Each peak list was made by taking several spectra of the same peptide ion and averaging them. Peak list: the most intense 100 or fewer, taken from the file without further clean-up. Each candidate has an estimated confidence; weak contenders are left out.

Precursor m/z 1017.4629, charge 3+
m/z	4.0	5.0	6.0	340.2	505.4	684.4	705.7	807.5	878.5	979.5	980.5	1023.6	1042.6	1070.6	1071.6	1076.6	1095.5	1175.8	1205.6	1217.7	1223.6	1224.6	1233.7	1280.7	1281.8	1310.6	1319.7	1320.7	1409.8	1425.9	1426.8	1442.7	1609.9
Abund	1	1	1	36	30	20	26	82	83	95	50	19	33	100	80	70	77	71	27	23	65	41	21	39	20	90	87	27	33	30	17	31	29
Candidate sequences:
1. SLDAEADLRVPIEAEMSEDTADDDISSR - very likely, 90%
Chemical formula: C123H200N34O54S
Theoretical neutral mass: 3049.3670 Da
Bonds covered: 10 of 27
Stretches of unproven order: S1-L2, D3-V10, P11-I12, A14-E15, E18-D19, D22-R28
Annotated peaks: 1070.6 [b10], 979.5 [y9], 1310.6 [y12], 878.5 [y8], 807.5 [y7], 1071.6 [b10 13C], 1076.6 [y10-H2O], 1223.6 [y11], 980.5 [y9 13C], 1224.6 [y11 13C], 1280.7 [b12], 1042.6 [a10], 1409.8 [b13], 1425.9 [y26++], 1609.9 [b15], 1205.6 [y11-H2O], 705.7 [b13++], 1281.8 [b12 13C], 684.4 [b7-H2O]

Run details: Source organism: Zea mays. The spectra were recorded with HCD fragmentation. Fragment masses are of low resolution, good to about 0.5 m/z.